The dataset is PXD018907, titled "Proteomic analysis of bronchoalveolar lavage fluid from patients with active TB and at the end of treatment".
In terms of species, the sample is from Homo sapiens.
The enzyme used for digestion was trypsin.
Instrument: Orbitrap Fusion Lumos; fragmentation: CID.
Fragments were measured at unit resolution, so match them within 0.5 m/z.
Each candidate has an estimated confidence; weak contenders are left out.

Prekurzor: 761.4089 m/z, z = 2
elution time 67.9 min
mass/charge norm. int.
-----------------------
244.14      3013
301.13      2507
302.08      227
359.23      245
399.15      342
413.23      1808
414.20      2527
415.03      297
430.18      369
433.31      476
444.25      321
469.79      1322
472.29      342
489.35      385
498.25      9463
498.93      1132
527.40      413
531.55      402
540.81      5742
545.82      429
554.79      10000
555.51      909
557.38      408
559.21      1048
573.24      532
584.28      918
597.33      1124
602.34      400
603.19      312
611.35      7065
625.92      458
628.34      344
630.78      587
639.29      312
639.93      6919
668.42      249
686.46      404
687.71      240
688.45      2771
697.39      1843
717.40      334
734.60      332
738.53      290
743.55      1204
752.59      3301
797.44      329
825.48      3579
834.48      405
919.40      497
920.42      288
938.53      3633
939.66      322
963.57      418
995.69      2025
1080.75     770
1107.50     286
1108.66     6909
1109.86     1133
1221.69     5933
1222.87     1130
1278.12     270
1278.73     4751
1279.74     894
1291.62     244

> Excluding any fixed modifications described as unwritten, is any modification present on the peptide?
Yes, the following: a TMT 6/10/11-plex tag on the N-terminus.

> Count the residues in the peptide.
The peptide is 12 residues long.

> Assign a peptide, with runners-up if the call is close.
1. [+229.1629]-AEEEHLGILGPQ 0.99

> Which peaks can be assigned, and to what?
244.14: y2+
301.13: y3+ or b1+
414.20: y4+
415.03: y4+ 13C
430.18: b2+
469.79: b6++
498.25: b7++
527.40: y5+
554.79: b8++
559.21: b3+
584.28: y6+
611.35: y11++ or b9++
639.93: b10++
688.45: b4+
697.39: y7+
752.59: precursor-H2O++
797.44: a5+
825.48: b5+
834.48: y8+
938.53: b6+
939.66: b6+ 13C
963.57: y9+
995.69: b7+
1108.66: b8+
1109.86: b8+ 13C
1221.69: y11+
1222.87: y11+ 13C
1278.73: b10+
1279.74: b10+ 13C

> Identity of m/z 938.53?
The m/z 938.53 peak is b6+, meaning the first 6 residues (AEEEHL), charge 1+.

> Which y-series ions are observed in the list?
y2, y4, y5, y6, y7, y8, y9 and y11.